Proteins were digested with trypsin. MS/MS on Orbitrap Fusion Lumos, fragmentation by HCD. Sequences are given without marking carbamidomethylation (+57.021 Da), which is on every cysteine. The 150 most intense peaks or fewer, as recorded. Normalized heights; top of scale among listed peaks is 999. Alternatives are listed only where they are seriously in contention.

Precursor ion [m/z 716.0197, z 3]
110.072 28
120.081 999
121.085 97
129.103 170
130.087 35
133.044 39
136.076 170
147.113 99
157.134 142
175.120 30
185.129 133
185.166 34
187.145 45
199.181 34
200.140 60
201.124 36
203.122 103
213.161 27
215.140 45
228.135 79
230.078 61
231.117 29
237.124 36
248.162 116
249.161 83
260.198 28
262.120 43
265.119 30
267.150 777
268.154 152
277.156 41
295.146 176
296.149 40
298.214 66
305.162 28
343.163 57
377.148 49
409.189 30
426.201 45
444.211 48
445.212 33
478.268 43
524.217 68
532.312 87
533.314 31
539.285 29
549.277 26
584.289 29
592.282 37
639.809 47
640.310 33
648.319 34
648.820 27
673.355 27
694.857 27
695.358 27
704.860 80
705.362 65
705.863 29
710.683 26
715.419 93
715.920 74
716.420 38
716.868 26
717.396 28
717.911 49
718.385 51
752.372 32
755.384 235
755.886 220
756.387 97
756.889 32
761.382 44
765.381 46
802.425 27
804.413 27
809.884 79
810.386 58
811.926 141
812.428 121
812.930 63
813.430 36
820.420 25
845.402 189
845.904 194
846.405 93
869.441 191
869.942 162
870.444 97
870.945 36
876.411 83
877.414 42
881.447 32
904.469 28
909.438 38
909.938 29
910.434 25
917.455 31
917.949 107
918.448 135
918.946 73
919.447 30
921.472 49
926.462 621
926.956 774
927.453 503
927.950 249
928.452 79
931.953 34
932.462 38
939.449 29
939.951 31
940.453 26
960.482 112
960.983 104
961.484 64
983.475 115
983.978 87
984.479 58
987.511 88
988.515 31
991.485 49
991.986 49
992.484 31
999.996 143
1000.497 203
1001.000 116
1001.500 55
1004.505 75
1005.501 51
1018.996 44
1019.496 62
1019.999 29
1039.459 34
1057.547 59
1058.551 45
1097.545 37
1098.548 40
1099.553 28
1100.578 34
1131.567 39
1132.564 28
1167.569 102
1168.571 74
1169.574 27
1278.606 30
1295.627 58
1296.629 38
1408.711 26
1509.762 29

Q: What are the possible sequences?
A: {"FFNDITLQYKDNDGNITK": 0.99}

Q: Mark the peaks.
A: 120.081 is imm F | 267.150 is a(2) | 926.956 is y(16)++ M+1 | 926.462 is y(16)++ | 927.453 is y(16)++ M+2 | 927.950 is y(16)++ M+3 | 755.384 is y(13)++ | 755.886 is y(13)++ M+1 | 1000.497 is y(17)++ M+1 | 869.441 is y(15)++ | 295.146 is b(2) | 129.103 is y(1)-H2O | 136.076 is imm Y | 869.942 is y(15)++ M+1 | 268.154 is a(2) M+1 | 999.996 is y(17)++ | 811.926 is y(14)++ | 918.448 is y(16)-NH3++ M+1 | 812.428 is y(14)++ M+1 | 1001.000 is y(17)++ M+2 | 248.162 is y(2) | 917.949 is y(16)-NH3++ | 1167.569 is y(10) | 147.113 is y(1) | 756.387 is y(13)++ M+2 | 121.085 is imm F M+1 | 870.444 is y(15)++ M+2 | 532.312 is y(5) | 876.411 is y(8) | 704.860 is y(12)++ | 228.135 is int. NI | 1004.505 is y(9) | 1168.571 is y(10) M+1 | 918.946 is y(16)-NH3++ M+2 | 524.217 is b(4) | 705.362 is y(12)++ M+1 | 812.930 is y(14)++ M+2 | 230.078 is int. ND | 200.140 is int. NI-CO | 1295.627 is y(11) | 343.163 is int. NDI | 1001.500 is y(17)++ M+3 | 1005.501 is y(9) M+1 | 377.148 is int. FND | 444.211 is int. NDIT | 639.809 is y(11)-NH3++ | 215.140 is int. IT | 187.145 is int. IT-CO | 761.382 is y(7) | 262.120 is int. FN | 877.414 is y(8) M+1 | 296.149 is b(2) M+1 | 1296.629 is y(11) M+1 | 870.945 is y(15)++ M+3 | 813.430 is y(14)++ M+3 | 130.087 is y(1)-NH3 | 648.319 is y(11)++ | 640.310 is y(11)-NH3++ M+1 | 756.889 is y(13)++ M+3 | 917.455 is y(16)-H2O++ | 533.314 is int. LQYK | 409.189 is b(3) | 919.447 is y(16)-NH3++ M+3 | 1278.606 is y(11)-NH3 | 1509.762 is y(13) | 705.863 is y(12)++ M+2 | 584.289 is y(10)++ | 648.820 is y(11)++ M+1 | 1169.574 is y(10) M+2 | 1408.711 is y(12)

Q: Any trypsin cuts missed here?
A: missed=1; after K10.

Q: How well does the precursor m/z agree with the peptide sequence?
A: With a calculated m/z of 716.0199, the error comes to -0.3 ppm.